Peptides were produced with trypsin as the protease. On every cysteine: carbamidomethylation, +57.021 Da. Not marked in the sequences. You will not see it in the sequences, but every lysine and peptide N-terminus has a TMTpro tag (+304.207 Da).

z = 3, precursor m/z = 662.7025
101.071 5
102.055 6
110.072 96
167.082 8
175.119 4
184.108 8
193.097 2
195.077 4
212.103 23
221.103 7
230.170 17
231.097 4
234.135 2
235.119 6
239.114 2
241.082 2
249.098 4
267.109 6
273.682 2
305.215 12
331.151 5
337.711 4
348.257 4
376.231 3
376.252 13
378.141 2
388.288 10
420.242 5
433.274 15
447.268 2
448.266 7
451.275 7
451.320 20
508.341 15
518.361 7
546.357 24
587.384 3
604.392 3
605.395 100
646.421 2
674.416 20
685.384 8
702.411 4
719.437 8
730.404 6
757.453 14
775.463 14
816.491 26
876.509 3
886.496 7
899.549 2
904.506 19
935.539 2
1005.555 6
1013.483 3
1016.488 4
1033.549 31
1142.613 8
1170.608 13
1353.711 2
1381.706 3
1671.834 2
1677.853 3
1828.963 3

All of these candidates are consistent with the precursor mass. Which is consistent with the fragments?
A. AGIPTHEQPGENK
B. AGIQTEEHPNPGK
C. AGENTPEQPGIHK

B. Ion matches (b and y): 4 for A, 14 for B and 3 for C.

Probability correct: 99%
Peak identities: 451.320 is y1 | 508.341 is y2 | 605.395 is y3 | 719.437 is y4 | 816.491 is y5 | 376.252 is b1 | 433.274 is b2 | 546.357 is b3 | 674.416 is b4 | 775.463 is b5 | 904.506 is b6 | 1033.549 is b7 | 1170.608 is b8 | 1381.706 is b10 | 587.384 is y3-H2O | 702.411 is y4-NH3 | 757.453 is b5-H2O | 886.496 is b6-H2O | 348.257 is a1 | 518.361 is a3 | 646.421 is a4 | 876.509 is a6 | 1005.555 is a7 | 1142.613 is a8 | 1353.711 is a10 | 184.108 is int. PN-CO | 212.103 is int. PN | 231.097 is int. TE | 235.119 is int. HP | 239.114 is int. EH-CO | 249.098 is int. EH-H2O | 267.109 is int. EH | 101.071 is imm Q | 102.055 is imm E | 110.072 is imm H | 305.215 is cleaved tag